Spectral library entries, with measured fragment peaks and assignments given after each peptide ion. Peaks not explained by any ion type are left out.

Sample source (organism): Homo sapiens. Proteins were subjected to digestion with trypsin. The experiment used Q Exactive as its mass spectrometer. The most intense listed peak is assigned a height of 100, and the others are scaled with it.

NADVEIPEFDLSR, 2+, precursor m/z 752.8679
186.09/3 (b_2);301.11/3 (b_3);375.23/4 (y_3);
400.18/1 (b_4);489.20/2 (internal PEFD);529.23/2 (b_5);
863.42/100 (y_7);976.51/23 (y_8);1105.55/37 (y_9);
1204.62/20 (y_10)
Estimated confidence: 0.99

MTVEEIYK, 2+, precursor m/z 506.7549
129.10/4 (y_1-18);130.09/2 (y_1-17);136.08/4 (imm Y);
147.11/4 (y_1);173.13/3 (internal TV-28);183.11/1 (internal TV-18);
201.12/4 (internal TV);205.10/10 (a_2);215.09/4 (b_2-18);
215.14/1 (internal EI-28);229.12/6 (internal VE);233.10/2 (b_2);
243.14/1 (internal EI);259.09/5 (internal EE);292.16/2 (y_2-18);
310.18/21 (y_2);314.15/2 (b_3-18);330.17/2 (internal TVE);
358.16/15 (internal VEE);372.17/3 (internal EEI);423.26/5 (y_3);
459.21/13 (internal TVEE);471.25/6 (internal VEEI);552.30/21 (y_4);
681.34/54 (y_5);780.41/100 (y_6);881.46/88 (y_7)
Estimated confidence: 0.99